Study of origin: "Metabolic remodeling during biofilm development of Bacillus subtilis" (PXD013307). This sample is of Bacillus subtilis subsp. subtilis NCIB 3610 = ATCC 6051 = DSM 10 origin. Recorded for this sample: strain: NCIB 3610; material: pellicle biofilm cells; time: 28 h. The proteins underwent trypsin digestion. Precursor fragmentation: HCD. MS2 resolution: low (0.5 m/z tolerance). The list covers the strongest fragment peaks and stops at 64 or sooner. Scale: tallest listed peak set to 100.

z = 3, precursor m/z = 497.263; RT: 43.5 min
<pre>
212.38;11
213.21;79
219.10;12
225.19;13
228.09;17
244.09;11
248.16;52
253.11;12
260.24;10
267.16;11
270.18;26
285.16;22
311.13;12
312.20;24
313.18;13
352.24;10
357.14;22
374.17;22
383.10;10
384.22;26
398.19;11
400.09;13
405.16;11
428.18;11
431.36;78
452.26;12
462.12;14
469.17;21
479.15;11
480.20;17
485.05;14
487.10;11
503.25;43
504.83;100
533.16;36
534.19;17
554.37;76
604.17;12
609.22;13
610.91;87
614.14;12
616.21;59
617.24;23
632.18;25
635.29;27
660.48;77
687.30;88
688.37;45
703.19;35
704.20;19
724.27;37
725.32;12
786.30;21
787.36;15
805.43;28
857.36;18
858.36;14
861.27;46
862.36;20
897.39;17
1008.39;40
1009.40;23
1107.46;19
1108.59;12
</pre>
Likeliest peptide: GIVLVFHDMTETK
Reliability: very high, 99%
Formula: C67H108N16O20S
Calculated monoisotopic mass: 1488.7647 Da
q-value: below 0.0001
Organism: Bacillus subtilis
Observed mass: 1488.767 Da
Order taken from the database: G1-I2, M9-E11, T12-K13
Fragment annotation:
- y2+, 248.16
- b3+, 270.18
- b7++, 384.22
- y7++, 431.36
- y8++, 504.83
- y9++, 554.37
- y5+, 609.22
- y10++, 610.91
- y11++, 660.48
- y6+, 724.27
- y6+ isotope, 725.32
- y7+, 861.27
- y7+ isotope, 862.36
- y8+, 1008.39
- y8+ isotope, 1009.40
- y9+, 1107.46
- y9+ isotope, 1108.59